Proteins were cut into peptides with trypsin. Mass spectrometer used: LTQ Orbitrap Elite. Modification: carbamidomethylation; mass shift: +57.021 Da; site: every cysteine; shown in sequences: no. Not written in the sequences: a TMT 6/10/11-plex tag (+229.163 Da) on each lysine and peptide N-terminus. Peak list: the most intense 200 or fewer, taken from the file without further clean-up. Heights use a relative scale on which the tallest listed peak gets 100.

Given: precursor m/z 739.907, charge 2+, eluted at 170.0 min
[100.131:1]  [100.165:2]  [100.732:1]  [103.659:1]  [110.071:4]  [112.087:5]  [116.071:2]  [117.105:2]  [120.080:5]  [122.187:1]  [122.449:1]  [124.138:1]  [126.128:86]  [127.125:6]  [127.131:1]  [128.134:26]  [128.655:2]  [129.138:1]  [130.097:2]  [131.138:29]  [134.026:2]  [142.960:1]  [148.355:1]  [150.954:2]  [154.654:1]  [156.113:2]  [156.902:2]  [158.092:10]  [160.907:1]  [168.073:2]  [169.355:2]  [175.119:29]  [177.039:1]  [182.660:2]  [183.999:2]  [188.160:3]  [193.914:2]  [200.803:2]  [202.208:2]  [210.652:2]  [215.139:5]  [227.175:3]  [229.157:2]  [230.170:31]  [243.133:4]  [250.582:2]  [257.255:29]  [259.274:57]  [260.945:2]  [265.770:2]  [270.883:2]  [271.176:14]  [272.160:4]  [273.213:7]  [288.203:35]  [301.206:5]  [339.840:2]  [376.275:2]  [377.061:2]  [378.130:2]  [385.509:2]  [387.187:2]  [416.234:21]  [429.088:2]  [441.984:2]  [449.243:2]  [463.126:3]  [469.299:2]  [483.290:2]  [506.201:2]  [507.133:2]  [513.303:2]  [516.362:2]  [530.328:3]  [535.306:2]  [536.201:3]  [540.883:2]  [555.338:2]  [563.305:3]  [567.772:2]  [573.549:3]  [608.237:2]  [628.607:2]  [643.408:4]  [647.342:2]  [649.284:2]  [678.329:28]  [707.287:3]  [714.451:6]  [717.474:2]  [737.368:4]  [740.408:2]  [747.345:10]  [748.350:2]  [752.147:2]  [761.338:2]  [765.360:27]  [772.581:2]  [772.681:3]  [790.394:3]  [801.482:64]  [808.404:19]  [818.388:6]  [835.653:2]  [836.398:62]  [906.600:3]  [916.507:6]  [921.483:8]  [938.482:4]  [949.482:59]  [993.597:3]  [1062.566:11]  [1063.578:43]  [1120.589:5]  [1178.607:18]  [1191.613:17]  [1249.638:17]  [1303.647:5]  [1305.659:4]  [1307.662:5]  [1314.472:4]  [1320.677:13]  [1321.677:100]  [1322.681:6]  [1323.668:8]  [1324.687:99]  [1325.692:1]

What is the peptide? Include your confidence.
ADFDSALLELR
How sure: very high
Other contenders: n/a

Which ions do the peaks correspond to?
112.087 (imm R-NH3) | 120.080 (imm F) | 126.128 (reporter) | 127.125 (reporter) | 127.131 (reporter) | 128.134 (reporter) | 129.138 (reporter) | 131.138 (reporter) | 158.092 (y1-NH3) | 175.119 (y1) | 215.139 (internal LE-CO) | 227.175 (internal LL) | 230.170 (whole tag) | 243.133 (internal LE) | 271.176 (y2-NH3) | 272.160 (internal SAL) | 273.213 (a1) | 288.203 (y2) | 301.206 (b1) | 378.130 (internal DFD) | 387.187 (internal DSAL) | 416.234 (b2) | 469.299 (internal LLEL) | 513.303 (y4-NH3) | 530.328 (y4) | 535.306 (a3) | 563.305 (b3) | 643.408 (y5) | 678.329 (b4) | 714.451 (y6) | 737.368 (a5) | 747.345 (b5-H2O) | 748.350 (b5-H2O iso1) | 765.360 (b5) | 801.482 (y7) | 808.404 (a6) | 818.388 (b6-H2O) | 836.398 (b6) | 916.507 (y8) | 921.483 (a7) | 949.482 (b7) | 1062.566 (b8) | 1063.578 (y9) | 1178.607 (y10) | 1191.613 (b9)

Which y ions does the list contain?
y1, y2, y4, y5, y6, y7, y8, y9 and y10.